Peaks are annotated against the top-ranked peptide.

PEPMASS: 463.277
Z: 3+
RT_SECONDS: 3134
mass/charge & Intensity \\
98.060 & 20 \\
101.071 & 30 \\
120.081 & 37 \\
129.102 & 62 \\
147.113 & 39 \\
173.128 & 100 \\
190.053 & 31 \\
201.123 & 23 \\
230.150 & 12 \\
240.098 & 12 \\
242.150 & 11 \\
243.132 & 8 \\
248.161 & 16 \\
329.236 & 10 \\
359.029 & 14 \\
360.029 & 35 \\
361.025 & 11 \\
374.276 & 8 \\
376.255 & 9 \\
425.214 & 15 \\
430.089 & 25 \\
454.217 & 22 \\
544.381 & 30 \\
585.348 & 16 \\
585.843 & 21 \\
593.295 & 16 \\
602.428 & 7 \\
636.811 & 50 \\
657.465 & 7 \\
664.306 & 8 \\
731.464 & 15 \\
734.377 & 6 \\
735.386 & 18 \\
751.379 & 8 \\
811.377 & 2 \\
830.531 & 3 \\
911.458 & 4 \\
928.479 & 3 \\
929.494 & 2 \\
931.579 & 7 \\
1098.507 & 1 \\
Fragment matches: y1 147.113, y3 376.255, y5 602.428, y6 731.464, y7 830.531, y8 931.579, b2 201.123, y1-H2O 129.102, y10-H2O(2+) 585.348, y10-NH3(2+) 585.843, a2 173.128, immonium Q 101.071
Likeliest peptide: SLQQTVELLTKK
Match confidence: strong, 95%
Not ruled out: none
PTMs: none
Theoretical neutral mass: 1386.8082 Da
Explained intensity: 43%

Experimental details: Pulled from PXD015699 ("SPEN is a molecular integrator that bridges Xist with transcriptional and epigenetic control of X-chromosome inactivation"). Origin (species): Mus musculus. Sample conditions: material: nuclear extract; extract: GFP-trap immunoprecipitate. Digested with trypsin. Fragmentation: HCD; instrument: Q Exactive HF-X.